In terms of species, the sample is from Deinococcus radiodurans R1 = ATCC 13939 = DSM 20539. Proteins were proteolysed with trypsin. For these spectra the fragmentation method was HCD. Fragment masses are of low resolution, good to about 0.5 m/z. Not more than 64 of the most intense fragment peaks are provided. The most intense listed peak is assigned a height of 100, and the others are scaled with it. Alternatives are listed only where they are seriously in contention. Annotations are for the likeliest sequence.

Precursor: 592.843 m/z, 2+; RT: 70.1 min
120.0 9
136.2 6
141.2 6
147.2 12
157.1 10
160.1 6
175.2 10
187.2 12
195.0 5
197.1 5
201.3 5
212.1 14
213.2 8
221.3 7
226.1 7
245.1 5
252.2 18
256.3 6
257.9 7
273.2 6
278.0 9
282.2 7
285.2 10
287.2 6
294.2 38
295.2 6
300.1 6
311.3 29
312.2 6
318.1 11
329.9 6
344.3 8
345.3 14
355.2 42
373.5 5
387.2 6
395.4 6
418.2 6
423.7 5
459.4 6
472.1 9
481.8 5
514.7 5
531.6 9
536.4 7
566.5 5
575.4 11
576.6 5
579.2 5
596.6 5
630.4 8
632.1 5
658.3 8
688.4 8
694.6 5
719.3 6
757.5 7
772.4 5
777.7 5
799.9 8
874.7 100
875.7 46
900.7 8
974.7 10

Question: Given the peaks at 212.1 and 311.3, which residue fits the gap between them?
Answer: Subtraction gives 99.2, which matches the residue mass of valine (V) (99.1).

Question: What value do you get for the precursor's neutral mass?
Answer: Applying (m/z − 1.00728) × 2 yields 1183.671 Da.

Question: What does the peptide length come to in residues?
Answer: 11 residues long.

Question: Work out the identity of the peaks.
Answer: 175.2 y1, 531.6 y5, 630.4 y6, 777.7 y7, 874.7 y8, 212.1 b2, 311.3 b3, 157.1 y1-H2O, 195.0 b2-NH3, 294.2 b3-NH3, 120.0 imm F, 875.7 y8 isotope

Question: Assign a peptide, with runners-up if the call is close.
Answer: NPVPFVVGVTR (secure)

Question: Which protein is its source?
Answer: GTPase (DR_2181, Q9RSE3), residues 111 to 121.

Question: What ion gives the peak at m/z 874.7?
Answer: The signal at m/z 874.7 is annotated y8: the last 8 residues (PFVVGVTR), charge 1+.

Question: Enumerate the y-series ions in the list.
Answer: y1, y5, y6, y7 and y8.